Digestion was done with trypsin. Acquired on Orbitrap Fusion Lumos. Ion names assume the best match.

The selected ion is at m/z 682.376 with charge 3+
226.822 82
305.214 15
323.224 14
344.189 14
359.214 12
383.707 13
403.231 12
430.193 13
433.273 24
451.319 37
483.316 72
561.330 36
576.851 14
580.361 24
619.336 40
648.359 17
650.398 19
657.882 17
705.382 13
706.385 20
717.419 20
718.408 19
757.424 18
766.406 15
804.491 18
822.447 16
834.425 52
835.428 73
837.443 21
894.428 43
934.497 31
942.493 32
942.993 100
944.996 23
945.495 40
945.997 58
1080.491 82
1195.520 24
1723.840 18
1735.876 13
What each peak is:
* 305.21 = whole tag
* 403.23 = y3
* 483.32 = b3 2+
* 657.88 = b6 2+
* 757.42 = b8 2+
* 894.43 = y7
* 1080.49 = y9
* 1195.52 = y10
Suggested sequence: [TMTpro]-K[TMTpro]LN[Deamidated]ADYAQEVER, almost certain, 99%
Backbone bonds with an ion: 6 of 11
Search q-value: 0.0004
Source protein: Chemotaxis protein (Bd0663, Q6MQ24)
Residues: 123-134
Protein's organism: Bdellovibrio bacteriovorus
Order not fixed by the main ion series: K1-L2, A4-D5, A7-Q8, V10-R12